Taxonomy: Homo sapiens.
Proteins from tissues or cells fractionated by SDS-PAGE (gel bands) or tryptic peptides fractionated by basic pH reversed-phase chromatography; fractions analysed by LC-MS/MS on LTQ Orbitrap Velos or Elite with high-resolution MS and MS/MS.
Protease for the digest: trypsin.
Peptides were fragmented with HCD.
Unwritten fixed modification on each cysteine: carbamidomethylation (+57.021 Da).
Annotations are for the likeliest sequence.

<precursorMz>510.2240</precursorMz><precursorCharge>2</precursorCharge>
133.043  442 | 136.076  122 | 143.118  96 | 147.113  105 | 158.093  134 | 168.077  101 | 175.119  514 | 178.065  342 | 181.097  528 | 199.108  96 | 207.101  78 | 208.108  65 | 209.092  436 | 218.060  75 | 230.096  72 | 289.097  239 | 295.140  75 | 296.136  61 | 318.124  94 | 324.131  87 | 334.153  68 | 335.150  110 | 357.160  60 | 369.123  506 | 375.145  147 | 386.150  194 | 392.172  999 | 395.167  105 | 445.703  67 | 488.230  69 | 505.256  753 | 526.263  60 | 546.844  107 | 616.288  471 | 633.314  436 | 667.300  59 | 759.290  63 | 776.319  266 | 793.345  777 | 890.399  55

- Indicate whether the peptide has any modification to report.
  None to report.

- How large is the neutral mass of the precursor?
  Mass (neutral) 1018.433 Da, computed as (m/z − 1.00728) × 2.

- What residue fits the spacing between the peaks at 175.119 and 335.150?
  For a gap of 160.031, the match is cysteine (C) with carbamidomethylation, with residue mass 160.031.

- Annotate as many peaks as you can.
  133.043 -> immonium C(cam), 158.093 -> y1-NH3, 175.119 -> y1, 199.108 -> a2, 209.092 -> b2-H2O, 218.060 -> internal-GC, 289.097 -> internal-CQ, 318.124 -> y2-NH3, 335.150 -> y2, 369.123 -> b3-H2O, 375.145 -> y3-NH3, 386.150 -> internal-PCQ, 392.172 -> y3, 445.703 -> y7(2+), 488.230 -> y4-NH3, 505.256 -> y4, 616.288 -> y5-NH3, 633.314 -> y5, 776.319 -> y6-NH3, 793.345 -> y6, 890.399 -> y7

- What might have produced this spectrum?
  - EPCQLGCR, probability 99%

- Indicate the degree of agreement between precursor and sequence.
  Since the calculated m/z is 510.2235, the error works out to +1.0 ppm.

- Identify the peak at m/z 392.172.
  m/z 392.172 is due to y3, that is, the last 3 residues (GCR), charge 1+.

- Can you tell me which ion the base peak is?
  The identity of the m/z 392.172 peak is y3: the last 3 residues (GCR), charge 1+.

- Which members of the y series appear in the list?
  y1, y2, y3, y4, y5, y6 and y7.